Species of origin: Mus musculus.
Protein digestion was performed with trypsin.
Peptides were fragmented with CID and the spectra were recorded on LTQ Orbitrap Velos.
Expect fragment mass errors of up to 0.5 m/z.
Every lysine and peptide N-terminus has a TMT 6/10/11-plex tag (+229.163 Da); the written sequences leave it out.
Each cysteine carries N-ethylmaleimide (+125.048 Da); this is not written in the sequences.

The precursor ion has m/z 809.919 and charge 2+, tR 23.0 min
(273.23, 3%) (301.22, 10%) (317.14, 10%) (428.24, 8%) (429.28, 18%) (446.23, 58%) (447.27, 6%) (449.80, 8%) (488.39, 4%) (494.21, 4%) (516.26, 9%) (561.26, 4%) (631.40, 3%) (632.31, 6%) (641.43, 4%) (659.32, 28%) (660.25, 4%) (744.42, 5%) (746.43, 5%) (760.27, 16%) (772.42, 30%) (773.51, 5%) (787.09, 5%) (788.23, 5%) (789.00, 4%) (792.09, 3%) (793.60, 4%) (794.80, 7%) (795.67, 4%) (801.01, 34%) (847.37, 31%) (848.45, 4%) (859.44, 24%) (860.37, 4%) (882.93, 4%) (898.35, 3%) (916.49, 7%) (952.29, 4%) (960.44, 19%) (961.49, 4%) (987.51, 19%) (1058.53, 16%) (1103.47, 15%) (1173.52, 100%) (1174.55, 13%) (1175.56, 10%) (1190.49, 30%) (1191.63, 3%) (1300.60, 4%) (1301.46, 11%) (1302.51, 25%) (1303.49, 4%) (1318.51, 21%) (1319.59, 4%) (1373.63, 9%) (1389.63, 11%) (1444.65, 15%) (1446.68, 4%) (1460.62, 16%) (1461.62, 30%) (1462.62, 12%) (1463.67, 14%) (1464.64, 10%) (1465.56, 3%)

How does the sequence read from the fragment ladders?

Precursor m/z 809.919, charge 2+, neutral mass 1617.823 Da.

The y ions, taken from the C-terminus, build up from water plus a proton (19.018):
y? 317.14: +298.12 = a stretch that the mass alone does not identify
y? 446.23: +129.09 = E
y? 561.26: +115.03 = D
y? 632.31: +71.05 = A
y? 760.27: +127.96 = perhaps Q, or A + G (order unknown)
y? 847.37: +87.10 = S
y? 960.44: +113.07 = L/I
y? 1103.47: +143.03 = a stretch that the mass alone does not identify
y? 1190.49: +87.02 = S
y? 1318.51: +128.02 = Q
Gap between the last y ion and the whole peptide (MH+): 300.32 = A with the terminal +229.16

Start at 1.007 (a proton) and follow the b series from the N-terminus:
b1 301.22: +300.21 = A with the terminal +229.16
b2 429.28: +128.06 = Q
b3 516.26: +86.98 = S
b? 659.32: +143.06 = a stretch that the mass alone does not identify
b? 772.42: +113.10 = L/I
b? 859.44: +87.02 = S
b? 916.49: +57.05 = G
b? 987.51: +71.02 = A
b? 1058.53: +71.02 = A
b? 1173.52: +114.99 = D
b? 1302.51: +128.99 = E
b? 1373.63: +71.12 = A
b? 1444.65: +71.02 = A
Last b -> MH+ - H2O (whole peptide): 156.17 = R

The steps fix AQS<143.06>LSGAADEAAR, where a mass stands for residues that they leave open. L = Leu or Ile.

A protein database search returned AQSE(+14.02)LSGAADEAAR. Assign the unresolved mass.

143.06: E(+14.02), 143.058 by calculation
Peptide mass: 1617.816 Da (calculated).

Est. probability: 90%
Fragment assignments:
b10 1173.52
y4 446.23
precursor-18(2+) 801.01
y9 847.37
y12 1190.49
b5 772.42
b4 659.32
b11 1302.51
b6 859.44
y13 1318.51
y10 960.44
b8 987.51
b2 429.28
b9 1058.53
y8 760.27
y11 1103.47
b13 1444.65
b10 M+1 1174.55
b1 301.22
y3 317.14
b12 1373.63
b3 516.26
y4-18 428.24
b7 916.49
y6 632.31
y4 M+1 447.27
a5 744.42
b5 M+1 773.51
a3 488.39
b4 M+1 660.25
b4-18 641.43
b6 M+1 860.37
b11 M+1 1303.49
y5 561.26
y13-18 1300.60
y10 M+1 961.49
y13 M+1 1319.59
y9 M+1 848.45
b7-18 898.35
a1 273.23
a4 631.40
y12 M+1 1191.63